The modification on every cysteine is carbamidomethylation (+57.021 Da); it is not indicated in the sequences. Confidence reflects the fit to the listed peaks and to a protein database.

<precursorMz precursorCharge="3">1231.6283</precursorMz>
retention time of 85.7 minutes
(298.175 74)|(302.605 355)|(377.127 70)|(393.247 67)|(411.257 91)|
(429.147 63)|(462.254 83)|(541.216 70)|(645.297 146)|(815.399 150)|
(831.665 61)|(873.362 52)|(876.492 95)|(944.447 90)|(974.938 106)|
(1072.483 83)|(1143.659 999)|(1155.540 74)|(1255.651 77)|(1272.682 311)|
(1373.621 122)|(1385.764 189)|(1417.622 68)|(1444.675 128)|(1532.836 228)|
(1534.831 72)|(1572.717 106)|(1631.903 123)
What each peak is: 377.127 int(SSSD); 462.254 y4; 645.297 b6; 815.399 b8; 876.492 y8; 944.447 b9; 974.938 b20^2; 1072.483 b22-NH3^2; 1143.659 y11; 1155.540 b12-H2O; 1255.651 y12-NH3; 1272.682 y12; 1373.621 b14; 1385.764 y13; 1444.675 b15; 1532.836 y14; 1572.717 b16; 1631.903 y15
Suggested sequence: KADCGIAVEGATEAAQSSSDIVFLEPGLSTIIDSIK (fairly confident, 90%)
Calculated monoisotopic mass: 3691.8502 Da; Error: +3.5 ppm; Share of listed intensity explained: 77%; Cleavages seen: 14 of 35; Residues whose order the peaks leave open: K1-I6, A7-V8, G10-A14, S17-D20, P26-L28, S29-I32, D33-K36

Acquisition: Origin (species): Aspergillus brasiliensis CBS 101740. Recorded for this sample: strain: CBS 101740; material: conidia; treatment: untreated control; dose: 0 J/cm2. Cleaved with trypsin. The mass spectrometer was Q Exactive HF.